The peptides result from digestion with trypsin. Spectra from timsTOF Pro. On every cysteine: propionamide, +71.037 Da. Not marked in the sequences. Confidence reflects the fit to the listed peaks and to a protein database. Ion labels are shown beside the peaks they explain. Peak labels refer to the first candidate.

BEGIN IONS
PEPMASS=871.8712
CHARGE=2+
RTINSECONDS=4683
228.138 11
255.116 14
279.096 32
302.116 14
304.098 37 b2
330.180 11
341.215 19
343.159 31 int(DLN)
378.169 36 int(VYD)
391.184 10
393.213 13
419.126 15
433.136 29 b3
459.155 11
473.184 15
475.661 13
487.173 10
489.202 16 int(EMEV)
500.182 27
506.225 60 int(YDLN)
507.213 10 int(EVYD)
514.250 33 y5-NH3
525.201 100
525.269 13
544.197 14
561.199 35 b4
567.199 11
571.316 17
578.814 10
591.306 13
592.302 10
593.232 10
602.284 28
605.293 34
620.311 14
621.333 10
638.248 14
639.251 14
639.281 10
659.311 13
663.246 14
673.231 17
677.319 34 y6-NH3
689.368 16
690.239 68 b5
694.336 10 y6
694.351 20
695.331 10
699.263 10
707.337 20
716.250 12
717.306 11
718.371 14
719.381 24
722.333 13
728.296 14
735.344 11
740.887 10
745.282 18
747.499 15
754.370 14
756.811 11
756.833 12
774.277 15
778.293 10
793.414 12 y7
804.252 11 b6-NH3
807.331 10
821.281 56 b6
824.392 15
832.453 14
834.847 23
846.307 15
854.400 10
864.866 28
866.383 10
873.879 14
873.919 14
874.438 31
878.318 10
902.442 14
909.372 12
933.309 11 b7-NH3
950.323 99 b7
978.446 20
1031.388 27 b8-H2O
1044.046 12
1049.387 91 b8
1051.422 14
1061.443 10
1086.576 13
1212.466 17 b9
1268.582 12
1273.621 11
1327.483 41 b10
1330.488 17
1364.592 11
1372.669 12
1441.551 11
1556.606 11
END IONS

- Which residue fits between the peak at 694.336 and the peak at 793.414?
  Spacing 99.078 -> valine (V), residue mass 99.068.

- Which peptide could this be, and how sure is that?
  CEEQEMEVYDLNIG
Match probability: 0.99
Other candidates: none close

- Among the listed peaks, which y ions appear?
  y6 and y7.

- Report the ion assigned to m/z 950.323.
  At m/z 950.323: b7, corresponding to the first 7 residues (CEEQEME), charge 1+.